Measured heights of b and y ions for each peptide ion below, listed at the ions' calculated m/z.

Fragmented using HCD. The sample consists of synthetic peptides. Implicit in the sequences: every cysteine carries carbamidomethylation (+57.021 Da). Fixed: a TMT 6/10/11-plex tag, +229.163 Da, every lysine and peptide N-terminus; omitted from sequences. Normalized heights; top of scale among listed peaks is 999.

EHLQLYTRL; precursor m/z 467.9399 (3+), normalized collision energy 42
[132.10]=10 (y1)
[248.64]=160 (b2^2)
[288.20]=30 (y2)
[305.18]=20 (b3^2)
[359.21]=899 (b1)
[369.21]=70 (b4^2)
[389.25]=90 (y3)
[496.27]=999 (b2)
[552.31]=430 (y4)
[609.36]=140 (b3)
[665.40]=200 (y5)
[737.41]=30 (b4)
[793.46]=110 (y6)
[906.54]=20 (y7)

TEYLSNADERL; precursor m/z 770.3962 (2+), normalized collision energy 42
[132.10]=40 (y1)
[288.20]=280 (y2)
[331.22]=220 (b1)
[417.25]=999 (y3)
[460.26]=569 (b2)
[532.27]=20 (y4)
[603.31]=40 (y5)
[623.32]=529 (b3)
[704.85]=40 (b10^2)
[717.35]=20 (y6)
[736.41]=290 (b4)
[804.38]=110 (y7)
[823.44]=170 (b5)
[917.47]=30 (y8)
[937.48]=140 (b6)
[1008.52]=50 (b7)
[1080.53]=90 (y9)
[1123.55]=150 (b8)
[1209.57]=40 (y10)
[1252.59]=50 (b9)

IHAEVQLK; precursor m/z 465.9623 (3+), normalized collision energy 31
[240.66]=340 (b2^2)
[245.18]=20 (y2^2)
[276.18]=270 (b3^2)
[309.21]=20 (y3^2)
[340.70]=999 (b4^2)
[343.25]=100 (b1)
[376.28]=470 (y1)
[390.23]=240 (b5^2)
[454.26]=150 (b6^2)
[480.31]=270 (b2)
[489.36]=519 (y2)
[551.35]=110 (b3)
[617.42]=270 (y3)
[680.39]=240 (b4)
[716.49]=90 (y4)
[779.46]=90 (b5)
[845.53]=20 (y5)
[907.52]=20 (b6)

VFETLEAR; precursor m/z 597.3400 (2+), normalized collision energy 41
[175.12]=679 (y1)
[246.16]=999 (y2)
[329.24]=400 (b1)
[375.20]=50 (y3)
[476.31]=210 (b2)
[488.28]=60 (y4)
[589.33]=220 (y5)
[605.35]=500 (b3)
[706.40]=569 (b4)
[718.37]=70 (y6)
[819.48]=180 (b5)
[865.44]=240 (y7)
[948.52]=120 (b6)

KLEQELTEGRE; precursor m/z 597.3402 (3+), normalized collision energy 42
[148.06]=90 (y1)
[294.22]=340 (b1^2)
[304.16]=50 (y2)
[350.76]=180 (b2^2)
[361.18]=559 (y3)
[415.28]=559 (b3^2)
[479.31]=420 (b4^2)
[490.23]=90 (y4)
[543.83]=999 (b5^2)
[587.43]=120 (b1)
[591.27]=170 (y5)
[600.37]=260 (b6^2)
[650.90]=100 (b7^2)
[700.51]=20 (b2)
[704.36]=280 (y6)
[715.42]=60 (b8^2)
[743.93]=80 (b9^2)
[829.55]=40 (b3)
[833.40]=110 (y7)
[957.61]=30 (b4)
[961.46]=170 (y8)
[1086.66]=40 (b5)
[1090.50]=70 (y9)
[1203.59]=100 (y10)

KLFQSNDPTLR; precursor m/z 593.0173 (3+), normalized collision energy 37
[175.12]=220 (y1)
[288.20]=30 (y2)
[294.22]=50 (b1^2)
[350.76]=70 (b2^2)
[424.29]=100 (b3^2)
[486.30]=999 (y4)
[488.32]=120 (b4^2)
[531.84]=40 (b5^2)
[587.43]=30 (b1)
[588.86]=80 (b6^2)
[646.37]=959 (b7^2)
[694.90]=20 (b8^2)
[700.51]=20 (b2)
[715.37]=20 (y6)
[745.42]=50 (b9^2)
[801.97]=40 (b10^2)
[802.41]=60 (y7)
[847.58]=30 (b3)
[930.46]=30 (y8)
[975.64]=10 (b4)
[1077.53]=50 (y9)
[1190.62]=30 (y10)
[1291.74]=20 (b7)